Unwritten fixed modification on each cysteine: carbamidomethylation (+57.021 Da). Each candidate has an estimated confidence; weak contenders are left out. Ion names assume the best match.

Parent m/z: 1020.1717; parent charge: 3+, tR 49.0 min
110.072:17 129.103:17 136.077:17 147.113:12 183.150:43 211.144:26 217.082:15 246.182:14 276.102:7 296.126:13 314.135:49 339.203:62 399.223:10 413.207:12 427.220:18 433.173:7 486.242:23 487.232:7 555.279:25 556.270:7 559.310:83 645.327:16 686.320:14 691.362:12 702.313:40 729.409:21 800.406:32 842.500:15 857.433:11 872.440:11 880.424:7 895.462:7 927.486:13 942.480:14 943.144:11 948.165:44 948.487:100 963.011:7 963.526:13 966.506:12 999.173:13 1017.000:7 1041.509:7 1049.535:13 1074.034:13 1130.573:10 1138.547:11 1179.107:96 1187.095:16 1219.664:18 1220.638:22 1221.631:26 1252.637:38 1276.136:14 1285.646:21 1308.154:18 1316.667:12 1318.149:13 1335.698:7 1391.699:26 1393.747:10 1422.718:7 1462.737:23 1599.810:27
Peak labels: {"147.113": "y1 +K", "246.182": "y2 +V", "559.310": "y5 +PSE", "729.409": "y7 +GL", "842.500": "y8 +L", "1219.664": "y11 +FTE", "1391.699": "y13 +GD", "1462.737": "y14 +A", "1599.810": "y15 +H", "800.406": "y15^2", "1130.573": "y21^2", "1179.107": "y22^2 +P", "1252.637": "y23^2 +M[Oxidation]", "1316.667": "y24^2 +Q", "217.082": "b2 +TD", "314.135": "b3 +P", "427.220": "b4 +I", "555.279": "b5 +Q", "702.313": "b6 +M[Oxidation]", "129.103": "y1-H2O", "1308.154": "y24-NH3^2", "296.126": "b3-H2O", "399.223": "a4", "183.150": "int(PI-CO)", "211.144": "int(PI)", "276.102": "int(QM[Oxidation])", "339.203": "int(PIQ)", "413.207": "int(PSEV)", "433.173": "int(PYGD)", "486.242": "int(PIQM[Oxidation])", "645.327": "int(PYGDVL)", "110.072": "imm. H", "136.077": "imm. Y"}
Peptide call: TDPIQM[Oxidation]PYGDVLIHAGDFTELGLPSEVK
Probability: 0.99
Modified residues: oxidation on M6; Calculated monoisotopic mass: 3057.5005 Da; Error: -2.4 ppm; Intensity explained: 64%; Bond coverage: 15 of 27; Protein match: Metallophosphoesterase domain-containing protein 1 (MPPED1, O15442); Residues: 102-129; Organism: Homo sapiens

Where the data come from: Species sampled: Homo sapiens. The digesting enzyme was trypsin. Fragmented using HCD.